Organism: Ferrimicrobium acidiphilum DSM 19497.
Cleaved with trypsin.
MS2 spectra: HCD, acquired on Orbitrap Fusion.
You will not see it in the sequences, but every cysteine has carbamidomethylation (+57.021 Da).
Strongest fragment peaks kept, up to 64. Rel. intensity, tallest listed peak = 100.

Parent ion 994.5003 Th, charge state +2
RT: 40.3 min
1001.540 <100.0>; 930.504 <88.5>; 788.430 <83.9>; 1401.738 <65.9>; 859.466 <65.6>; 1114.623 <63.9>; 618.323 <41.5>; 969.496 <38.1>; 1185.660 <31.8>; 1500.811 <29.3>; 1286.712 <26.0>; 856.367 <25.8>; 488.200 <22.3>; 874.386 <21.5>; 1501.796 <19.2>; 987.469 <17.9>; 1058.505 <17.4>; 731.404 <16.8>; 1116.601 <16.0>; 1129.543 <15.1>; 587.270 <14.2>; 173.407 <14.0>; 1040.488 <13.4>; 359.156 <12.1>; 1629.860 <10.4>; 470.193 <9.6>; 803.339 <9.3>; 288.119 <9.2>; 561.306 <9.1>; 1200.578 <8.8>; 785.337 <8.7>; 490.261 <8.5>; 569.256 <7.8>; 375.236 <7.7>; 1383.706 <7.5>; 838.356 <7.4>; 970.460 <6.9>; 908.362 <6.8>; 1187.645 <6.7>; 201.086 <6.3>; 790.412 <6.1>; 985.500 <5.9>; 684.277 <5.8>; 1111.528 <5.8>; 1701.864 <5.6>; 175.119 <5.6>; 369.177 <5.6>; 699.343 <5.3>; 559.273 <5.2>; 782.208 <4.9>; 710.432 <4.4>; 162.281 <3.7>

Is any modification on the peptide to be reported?
Yes, list deamidation on Q3.

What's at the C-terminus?
Arginine (R)

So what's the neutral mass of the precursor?
First m/z − 1.00728, then × 2: 1986.986 Da.

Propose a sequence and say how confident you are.
1) SAQ(+0.98)AEVDTALAAAGLGADSIR [95%]

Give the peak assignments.
mz,ion
175.119,y1
201.086,int. AQ(+0.98)
288.119,b3
359.156,b4
375.236,y3
470.193,b5-H2O
488.200,b5
490.261,y4
559.273,a6
561.306,y5
569.256,b6-H2O
587.270,b6
618.323,y6
684.277,b7-H2O
731.404,y7
785.337,b8-H2O
788.430,y8
803.339,b8
856.367,b9-H2O
859.466,y9
874.386,b9
930.504,y10
985.500,parent-H2O++
987.469,b10
1001.540,y11
1040.488,b11-H2O
1058.505,b11
1111.528,b12-H2O
1114.623,y12
1129.543,b12
1185.660,y13
1200.578,b13
1286.712,y14
1401.738,y15
1500.811,y16
1629.860,y17

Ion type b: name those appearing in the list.
b3, b4, b5, b6, b8, b9, b10, b11, b12 and b13.

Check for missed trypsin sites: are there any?
No missed sites.

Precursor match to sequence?
Referenced to the computed m/z of 994.5002, the error is +0.1 ppm.